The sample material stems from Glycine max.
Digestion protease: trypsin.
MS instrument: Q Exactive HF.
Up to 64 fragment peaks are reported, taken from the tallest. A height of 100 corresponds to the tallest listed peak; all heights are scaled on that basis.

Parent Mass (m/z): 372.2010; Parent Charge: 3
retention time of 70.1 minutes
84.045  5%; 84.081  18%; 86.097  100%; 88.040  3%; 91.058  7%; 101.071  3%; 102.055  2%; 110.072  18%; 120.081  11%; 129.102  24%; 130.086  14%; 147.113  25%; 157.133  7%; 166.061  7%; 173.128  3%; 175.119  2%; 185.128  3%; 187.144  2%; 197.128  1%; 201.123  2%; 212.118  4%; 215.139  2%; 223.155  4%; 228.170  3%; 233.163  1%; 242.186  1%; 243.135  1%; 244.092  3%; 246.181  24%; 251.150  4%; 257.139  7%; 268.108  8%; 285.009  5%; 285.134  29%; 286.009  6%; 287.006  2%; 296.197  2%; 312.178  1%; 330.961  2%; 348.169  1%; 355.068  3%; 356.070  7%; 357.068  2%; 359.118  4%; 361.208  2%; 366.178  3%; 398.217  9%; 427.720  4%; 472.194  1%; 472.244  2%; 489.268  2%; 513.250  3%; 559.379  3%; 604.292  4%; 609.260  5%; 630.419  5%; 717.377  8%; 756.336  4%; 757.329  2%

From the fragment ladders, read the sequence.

Converting the precursor at m/z 372.2010 (3+) to neutral mass gives 1113.581 Da.

y ions, from the C-terminus, starting at water plus a proton (19.018):
y1 147.113: +128.095 = K
y2 246.181: +99.068 = V
y3 361.208: +115.027 = D
y4 489.268: +128.060 = Q
y5 604.292: +115.024 = D
y6 717.377: +113.085 = L/I
The gap from the last y ion to the whole peptide (MH+) is 397.21, which corresponds to residues left unassigned

These steps get as far as [397.21 Da]LDQDVK, leaving the gaps open. Read L as L or I.

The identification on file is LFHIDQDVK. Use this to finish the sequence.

LFH accounts for the 397.21 gap (calc. 397.211).
Calculated mass 1113.582 Da; observed 1113.581 Da.

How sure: very strong
Annotation:
  147.113 y1
  246.181 y2
  361.208 y3
  489.268 y4
  604.292 y5
  717.377 y6
  427.720 y7(2+)
  398.217 b3
  129.102 y1-18
  130.086 y1-17
  228.170 y2-18
  472.244 y4-17
  233.163 a2
  223.155 internal HI-28
  244.092 internal DQ
  251.150 internal HI
  257.139 internal FH-28
  285.134 internal FH
  359.118 internal DQD
  366.178 internal HID
  84.045 immonium Q-17
  84.081 immonium K-17
  86.097 immonium L/I
  88.040 immonium D
  101.071 immonium Q
  110.072 immonium H
  120.081 immonium F